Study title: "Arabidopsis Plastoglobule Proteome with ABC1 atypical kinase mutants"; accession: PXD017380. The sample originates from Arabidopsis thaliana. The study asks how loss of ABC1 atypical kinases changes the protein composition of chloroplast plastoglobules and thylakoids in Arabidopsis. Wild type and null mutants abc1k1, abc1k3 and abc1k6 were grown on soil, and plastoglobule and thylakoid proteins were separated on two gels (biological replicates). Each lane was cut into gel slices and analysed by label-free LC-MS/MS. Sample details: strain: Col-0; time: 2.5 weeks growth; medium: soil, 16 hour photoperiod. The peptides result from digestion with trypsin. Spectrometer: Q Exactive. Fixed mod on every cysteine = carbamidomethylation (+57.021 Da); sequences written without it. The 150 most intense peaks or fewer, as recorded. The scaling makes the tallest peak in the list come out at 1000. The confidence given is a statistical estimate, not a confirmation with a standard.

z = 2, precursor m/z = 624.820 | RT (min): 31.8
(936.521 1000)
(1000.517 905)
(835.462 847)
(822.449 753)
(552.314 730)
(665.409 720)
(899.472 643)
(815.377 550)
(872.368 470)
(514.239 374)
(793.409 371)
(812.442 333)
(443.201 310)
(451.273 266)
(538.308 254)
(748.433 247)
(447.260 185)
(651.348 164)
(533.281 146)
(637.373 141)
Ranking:
1. FTTSM(+15.99)ITYIR	99%
Monoisotopic mass: 1247.6220 Da; Share of listed intensity explained: 49%; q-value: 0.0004
Annotation: 451.273 y(3) +YIR; 552.314 y(4) +T; 665.409 y(5) +I; 812.442 y(6) +M(+15.99); 899.472 y(7) +S; 1000.517 y(8) +T; 936.521 y(8)-CH4SO